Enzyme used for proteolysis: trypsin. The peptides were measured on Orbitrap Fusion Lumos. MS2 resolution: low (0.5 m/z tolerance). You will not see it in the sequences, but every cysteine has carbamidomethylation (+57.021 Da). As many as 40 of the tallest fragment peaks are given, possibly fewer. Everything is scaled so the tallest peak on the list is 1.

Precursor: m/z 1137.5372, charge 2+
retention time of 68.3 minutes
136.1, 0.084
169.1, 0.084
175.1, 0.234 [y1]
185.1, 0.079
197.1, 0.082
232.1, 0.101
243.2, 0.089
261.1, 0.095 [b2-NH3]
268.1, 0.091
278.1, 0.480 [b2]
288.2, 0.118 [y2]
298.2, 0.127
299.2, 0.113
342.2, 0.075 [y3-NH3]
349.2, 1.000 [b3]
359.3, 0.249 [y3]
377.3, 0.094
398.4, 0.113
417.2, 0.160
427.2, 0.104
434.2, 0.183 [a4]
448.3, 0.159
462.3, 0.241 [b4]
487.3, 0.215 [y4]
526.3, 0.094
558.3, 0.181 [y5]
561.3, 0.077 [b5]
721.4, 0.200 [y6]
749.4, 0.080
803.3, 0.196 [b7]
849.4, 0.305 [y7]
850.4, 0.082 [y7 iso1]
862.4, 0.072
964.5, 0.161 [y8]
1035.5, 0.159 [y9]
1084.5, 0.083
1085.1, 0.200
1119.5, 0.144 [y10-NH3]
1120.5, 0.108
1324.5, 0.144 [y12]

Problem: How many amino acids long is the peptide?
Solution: Residue count: 20.

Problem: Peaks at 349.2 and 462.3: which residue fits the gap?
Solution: Taking the difference yields 113.1, in agreement with leucine or isoleucine (L/I), residue mass 113.1.

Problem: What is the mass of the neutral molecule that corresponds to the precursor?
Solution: 2273.060 Da, which is the difference m/z − 1.00728 multiplied by 2.

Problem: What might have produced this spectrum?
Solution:
1. YNAIVNQM[Oxidation]GMTADQYAQALR	0.95